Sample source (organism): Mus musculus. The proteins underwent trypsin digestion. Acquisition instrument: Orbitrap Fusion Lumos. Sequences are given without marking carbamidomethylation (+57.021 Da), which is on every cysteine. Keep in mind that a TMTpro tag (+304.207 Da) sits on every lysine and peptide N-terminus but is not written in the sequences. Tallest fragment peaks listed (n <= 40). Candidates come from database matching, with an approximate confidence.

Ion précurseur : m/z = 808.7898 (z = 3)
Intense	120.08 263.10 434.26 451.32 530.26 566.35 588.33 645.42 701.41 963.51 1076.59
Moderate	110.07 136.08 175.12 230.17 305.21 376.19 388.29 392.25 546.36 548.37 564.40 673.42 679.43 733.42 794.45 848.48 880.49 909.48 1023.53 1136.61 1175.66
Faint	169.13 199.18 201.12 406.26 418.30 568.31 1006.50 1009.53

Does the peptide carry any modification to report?
No modification to report.

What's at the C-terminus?
K (lysine).

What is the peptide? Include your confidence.
EPGLFDLVIINDDLDK - 99%

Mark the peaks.
120.08 Imm-F
263.10 int(FD)
305.21 tag ion
376.19 int(LFD)
406.26 a1+
434.26 b1+
451.32 y1+
530.26 int(PGLFD)
566.35 y2+
588.33 b3+
673.42 a4+
679.43 y3+
701.41 b4+
794.45 y4+
848.48 b5+
909.48 y5+
963.51 b6+
1006.50 y6-NH3+
1023.53 y6+
1076.59 b7+
1136.61 y7+
1175.66 b8+

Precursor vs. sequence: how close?
Calculation gives m/z 808.7888, hence an error of +1.3 ppm.

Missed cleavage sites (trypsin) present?
Zero.

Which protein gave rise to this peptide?
Guanylate kinase (Guk1, Q64520), residues 161 to 176.